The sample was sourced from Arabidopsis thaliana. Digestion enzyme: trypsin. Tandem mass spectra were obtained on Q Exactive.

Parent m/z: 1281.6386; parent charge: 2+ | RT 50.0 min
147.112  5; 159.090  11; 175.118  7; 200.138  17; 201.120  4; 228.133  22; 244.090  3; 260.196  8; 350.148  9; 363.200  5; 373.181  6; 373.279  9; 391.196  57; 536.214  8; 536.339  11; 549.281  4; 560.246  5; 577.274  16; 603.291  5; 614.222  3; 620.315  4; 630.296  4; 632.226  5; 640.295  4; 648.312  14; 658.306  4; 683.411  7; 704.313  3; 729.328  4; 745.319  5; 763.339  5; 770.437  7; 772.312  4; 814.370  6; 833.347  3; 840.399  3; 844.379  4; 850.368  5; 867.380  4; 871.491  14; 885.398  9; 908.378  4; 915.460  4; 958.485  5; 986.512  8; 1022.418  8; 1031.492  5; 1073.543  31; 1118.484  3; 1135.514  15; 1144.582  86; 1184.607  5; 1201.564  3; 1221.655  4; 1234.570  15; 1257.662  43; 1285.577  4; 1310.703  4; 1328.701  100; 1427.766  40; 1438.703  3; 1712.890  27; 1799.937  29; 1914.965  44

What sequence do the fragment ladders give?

With m/z 1281.6386 and charge 2+, the precursor has a neutral mass of 2561.263 Da.

Reading from the C-terminal end, the y series starts at water plus a proton (19.018):
y1 147.112: +128.094 = K
y2 260.196: +113.084 = L/I
y3 373.279: +113.083 = L/I
y4 536.339: +163.060 = Y
y5 683.411: +147.072 = F
y6 770.437: +87.026 = S
y7 871.491: +101.054 = T
y8 986.512: +115.021 = D
y9 1073.543: +87.031 = S
y10 1144.582: +71.039 = A
y11 1257.662: +113.080 = L/I
y12 1328.701: +71.039 = A
y13 1427.766: +99.065 = V
y? 1712.890: +285.124 = a gap that may be E + R (this step gives no order)
y? 1799.937: +87.047 = S
y? 1914.965: +115.028 = D
Gap between the last y ion and the whole peptide (MH+): 647.30 = a gap, left open

The b ions, taken from the N-terminus, build up from a proton (1.007):
b2 228.133: +227.126 = a gap that may be A + R, or L/I + N, or Q + V (this step gives no order)
b3 391.196: +163.063 = Y
b4 577.274: +186.078 = W
b5 648.312: +71.038 = A
b6 763.339: +115.027 = D
b7 850.368: +87.029 = S
b9 1022.418: +172.050 = a gap that may be D + G (this step gives no order)
b10 1135.514: +113.096 = L/I
b11 1234.570: +99.056 = V

Reading, N- to C-terminus: {227.126}YWADS{172.050}LVALASDTSFYLLK (unresolved stretches are given as masses). Any L could be I.

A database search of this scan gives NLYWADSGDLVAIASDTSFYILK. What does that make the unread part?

NL accounts for the 227.126 gap (calc. 227.127).
GD accounts for the 172.050 gap (calc. 172.048).
Whole peptide: calculated 2561.269 Da, measured 2561.263.

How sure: very high, 99%
Fragment ions: 147.112 [y1]; 159.090 [W immonium]; 200.138 [a2]; 228.133 [b2]; 260.196 [y2]; 350.148 [internal-YW]; 363.200 [a3]; 373.181 [b3-H2O]; 373.279 [y3]; 391.196 [b3]; 536.214 [internal-YWAD]; 536.339 [y4]; 549.281 [a4]; 560.246 [b4-NH3]; 577.274 [b4]; 620.315 [a5]; 630.296 [b5-H2O]; 648.312 [b5]; 683.411 [y5]; 745.319 [b6-H2O]; 763.339 [b6]; 770.437 [y6]; 833.347 [b7-NH3]; 850.368 [b7]; 871.491 [y7]; 986.512 [y8]; 1022.418 [b9]; 1073.543 [y9]; 1118.484 [b10-NH3]; 1135.514 [b10]; 1144.582 [y10]; 1234.570 [b11]; 1257.662 [y11]; 1310.703 [y12-H2O]; 1328.701 [y12]; 1427.766 [y13]; 1712.890 [y16]; 1799.937 [y17]; 1914.965 [y18]